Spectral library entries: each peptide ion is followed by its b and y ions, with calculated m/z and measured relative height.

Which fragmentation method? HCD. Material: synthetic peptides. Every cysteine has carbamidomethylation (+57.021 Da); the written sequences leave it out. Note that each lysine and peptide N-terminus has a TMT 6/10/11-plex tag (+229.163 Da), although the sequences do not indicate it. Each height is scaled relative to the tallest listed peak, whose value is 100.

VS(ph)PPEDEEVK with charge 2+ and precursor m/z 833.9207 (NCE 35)
[329.239, 47] [b1]
[376.276, 63] [y1]
[475.344, 35] [y2]
[496.237, 19] [b2]
[537.779, 5] [y7(2+)]
[586.306, 16] [y8(2+)]
[604.387, 19] [y3]
[733.429, 43] [y4]
[848.456, 17] [y5]
[934.412, 4] [b6]
[977.499, 8] [y6]
[1074.552, 28] [y7]
[1171.604, 100] [y8]

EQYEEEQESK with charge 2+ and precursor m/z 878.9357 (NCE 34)
[359.213, 92] [b1]
[376.276, 52] [y1]
[463.308, 100] [y2]
[487.271, 85] [b2]
[592.350, 34] [y3]
[650.335, 46] [b3]
[720.409, 50] [y4]
[779.377, 53] [b4]
[849.452, 55] [y5]
[908.420, 54] [b5]
[978.494, 45] [y6]
[1037.463, 50] [b6]
[1107.537, 35] [y7]
[1165.521, 26] [b7]
[1270.600, 25] [y8]
[1294.564, 40] [b8]
[1381.596, 21] [b9]
[1398.659, 17] [y9]

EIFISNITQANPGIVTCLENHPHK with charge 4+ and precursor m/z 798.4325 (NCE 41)
[257.171, 6] [y2(2+)]
[305.697, 5] [y3(2+)]
[359.213, 21] [b1]
[376.276, 80] [y1]
[472.297, 36] [b2]
[513.335, 31] [y2]
[552.312, 3] [y7(2+)]
[610.387, 100] [y3]
[619.365, 75] [b3]
[632.327, 6] [y8(2+)]
[682.851, 13] [y9(2+)]
[732.449, 46] [b4]
[747.446, 6] [y4]
[788.927, 3] [y11(2+)]
[817.438, 5] [y12(2+)]
[819.481, 32] [b5]
[861.489, 9] [y5]
[865.964, 13] [y13(2+)]
[933.524, 53] [b6]
[990.532, 5] [y6]
[1046.608, 11] [b7]
[1103.616, 6] [y7]
[1147.656, 4] [b8]
[1263.647, 5] [y8]
[1364.694, 6] [y9]
[1463.763, 5] [y10]

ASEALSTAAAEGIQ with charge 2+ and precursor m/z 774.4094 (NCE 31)
[147.076, 100] [y1]
[260.160, 21] [y2]
[301.207, 4] [b1]
[317.182, 8] [y3]
[388.239, 4] [b2]
[446.225, 8] [y4]
[517.282, 13] [b3]
[588.319, 25] [b4]
[701.403, 55] [b5]
[788.435, 30] [b6]
[889.483, 23] [b7]
[960.520, 43] [b8]
[1031.537, 64] [y11]
[1102.594, 32] [b10]
[1231.637, 26] [b11]
[1288.658, 42] [b12]
[1401.742, 9] [b13]

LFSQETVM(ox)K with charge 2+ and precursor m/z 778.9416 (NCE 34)
[343.254, 100] [b1]
[376.276, 44] [y1]
[490.323, 45] [b2]
[523.311, 13] [y2]
[577.355, 19] [b3]
[622.380, 4] [y3]
[705.413, 17] [b4]
[723.427, 8] [y4]
[834.456, 22] [b5]
[852.470, 4] [y5]
[935.504, 16] [b6]
[980.528, 2] [y6]
[1034.572, 13] [b7]
[1067.560, 4] [y7]
[1181.607, 1] [b8]
[1214.629, 5] [y8]

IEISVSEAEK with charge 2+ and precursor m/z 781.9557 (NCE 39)
[343.254, 53] [b1]
[376.276, 59] [y1]
[472.297, 100] [b2]
[505.318, 17] [y2]
[576.355, 28] [y3]
[585.381, 29] [b3]
[672.413, 33] [b4]
[705.398, 10] [y4]
[771.481, 13] [b5]
[792.430, 25] [y5]
[858.513, 9] [b6]
[891.498, 7] [y6]
[978.531, 17] [y7]
[987.556, 9] [b7]
[1058.593, 6] [b8]
[1091.615, 8] [y8]
[1187.636, 6] [b9]
[1220.657, 10] [y9]

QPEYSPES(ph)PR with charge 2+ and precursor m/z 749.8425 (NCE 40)
[175.119, 38] [y1]
[272.172, 90] [y2]
[358.229, 100] [b1]
[584.324, 15] [b3]
[747.387, 17] [b4]
[834.419, 24] [b5]
[1060.515, 6] [b7]

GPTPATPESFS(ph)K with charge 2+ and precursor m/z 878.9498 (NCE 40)
[287.192, 51] [b1]
[376.276, 100] [y1]
[384.244, 12] [b2]
[485.292, 54] [b3]
[653.382, 39] [b5]
[754.430, 29] [b6]
[980.525, 10] [b8]

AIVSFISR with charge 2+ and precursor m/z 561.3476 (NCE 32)
[175.119, 100] [y1]
[262.151, 11] [y2]
[301.207, 62] [b1]
[375.235, 6] [y3]
[414.291, 42] [b2]
[513.360, 26] [b3]
[600.392, 55] [b4]
[609.336, 21] [y5]
[708.404, 26] [y6]
[747.460, 68] [b5]
[821.488, 22] [y7]
[860.544, 25] [b6]

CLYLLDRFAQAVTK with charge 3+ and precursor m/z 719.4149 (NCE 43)
[376.276, 100] [y1]
[390.201, 84] [b1]
[477.323, 85] [y2]
[503.285, 52] [b2]
[575.351, 65] [y8(2+)]
[576.392, 40] [y3]
[582.326, 17] [b7(2+)]
[632.864, 4] [y9(2+)]
[647.429, 44] [y4]
[666.348, 80] [b3]
[689.406, 5] [y10(2+)]
[745.948, 8] [y11(2+)]
[755.408, 17] [b10(2+)]
[775.488, 15] [y5]
[779.432, 62] [b4]
[790.926, 9] [b11(2+)]
[827.480, 14] [y12(2+)]
[840.461, 11] [b12(2+)]
[846.525, 18] [y6]
[884.022, 12] [y13(2+)]
[890.984, 5] [b13(2+)]
[892.516, 22] [b5]
[993.593, 22] [y7]
[1007.543, 25] [b6]
[1163.644, 4] [b7]

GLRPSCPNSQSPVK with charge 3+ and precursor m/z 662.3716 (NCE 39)
[278.692, 11] [b3(2+)]
[286.702, 30] [y3(2+)]
[327.218, 1] [b4(2+)]
[330.218, 5] [y4(2+)]
[370.734, 8] [b5(2+)]
[376.276, 91] [y1]
[400.276, 7] [b2]
[437.763, 2] [y6(2+)]
[450.750, 16] [b6(2+)]
[475.344, 27] [y2]
[499.276, 6] [b7(2+)]
[543.311, 4] [y8(2+)]
[556.298, 29] [b8(2+)]
[556.377, 6] [b3]
[572.397, 100] [y3]
[599.814, 21] [b9(2+)]
[659.429, 47] [y4]
[663.843, 38] [b10(2+)]
[707.359, 22] [b11(2+)]
[715.369, 2] [y11(2+)]
[740.462, 2] [b5]
[755.885, 3] [b12(2+)]
[787.488, 5] [y5]
[805.420, 5] [b13(2+)]
[849.962, 4] [y13(2+)]
[874.520, 7] [y6]
[900.492, 3] [b6]
[988.562, 2] [y7]
[1085.615, 4] [y8]
[1111.588, 3] [b8]
[1198.620, 2] [b9]
[1326.679, 2] [b10]
[1413.711, 2] [b11]

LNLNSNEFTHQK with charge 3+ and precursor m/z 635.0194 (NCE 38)
[321.200, 46] [y3(2+)]
[343.254, 14] [b1]
[371.724, 10] [y4(2+)]
[376.276, 68] [y1]
[445.258, 5] [y5(2+)]
[457.297, 32] [b2]
[504.334, 100] [y2]
[509.780, 3] [y6(2+)]
[570.381, 28] [b3]
[641.393, 48] [y3]
[667.339, 3] [y9(2+)]
[684.424, 33] [b4]
[742.441, 29] [y4]
[771.456, 19] [b5]
[780.902, 3] [y11(2+)]
[885.499, 22] [b6]
[889.509, 12] [y5]
[1014.542, 32] [b7]
[1161.610, 11] [b8]
[1219.627, 4] [y8]
[1262.658, 7] [b9]